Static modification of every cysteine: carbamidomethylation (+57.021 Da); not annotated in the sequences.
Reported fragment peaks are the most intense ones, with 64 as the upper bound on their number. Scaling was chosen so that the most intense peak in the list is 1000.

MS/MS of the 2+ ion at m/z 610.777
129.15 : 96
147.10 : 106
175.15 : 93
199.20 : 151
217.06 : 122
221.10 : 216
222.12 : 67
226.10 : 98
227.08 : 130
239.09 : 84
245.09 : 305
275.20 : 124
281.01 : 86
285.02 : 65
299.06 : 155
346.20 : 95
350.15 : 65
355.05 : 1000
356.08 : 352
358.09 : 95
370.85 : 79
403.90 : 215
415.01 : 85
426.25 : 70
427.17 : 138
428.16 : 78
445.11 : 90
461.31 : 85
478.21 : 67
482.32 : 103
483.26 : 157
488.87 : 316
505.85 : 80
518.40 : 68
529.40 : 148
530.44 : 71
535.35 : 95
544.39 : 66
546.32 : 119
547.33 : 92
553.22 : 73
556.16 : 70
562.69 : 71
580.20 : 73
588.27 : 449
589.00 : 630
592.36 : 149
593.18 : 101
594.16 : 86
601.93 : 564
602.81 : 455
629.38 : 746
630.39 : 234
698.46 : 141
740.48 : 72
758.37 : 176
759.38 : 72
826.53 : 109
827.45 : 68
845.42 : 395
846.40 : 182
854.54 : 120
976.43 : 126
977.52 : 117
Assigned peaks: 147.10 (y1 +K) | 275.20 (y2 +K) | 629.38 (y5 +PQE) | 758.37 (y6 +E) | 845.42 (y7 +S) | 976.43 (y8 +M) | 488.87 (y8++) | 546.32 (y9++ +D) | 245.09 (b2 +ED) | 740.48 (y6-H2O) | 370.85 (y6-H2O++) | 227.08 (b2-H2O) | 358.09 (b3-H2O) | 445.11 (b4-H2O) | 217.06 (a2) | 601.93 (p-H2O++) | 630.39 (y5 isotope) | 759.38 (y6 isotope) | 846.40 (y7 isotope)
Best match: EDMSEPQEKK
Probability: 99%
Modified residues: none
Formula: C49H81N13O21S
Explained intensity: 37%
Bonds covered: 7 of 9
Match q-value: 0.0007
Protein match: SPARC-like protein 1 (SPARCL1, Q14515)
Species: Homo sapiens

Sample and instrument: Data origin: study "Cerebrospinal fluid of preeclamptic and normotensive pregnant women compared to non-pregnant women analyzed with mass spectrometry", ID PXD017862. The sample originates from Homo sapiens. Sample details: material: cerebrospinal fluid; clinical group: non-pregnant. The enzyme used for digestion was trypsin. Acquired on Orbitrap Fusion Lumos with HCD. Expect fragment mass errors of up to 0.5 m/z.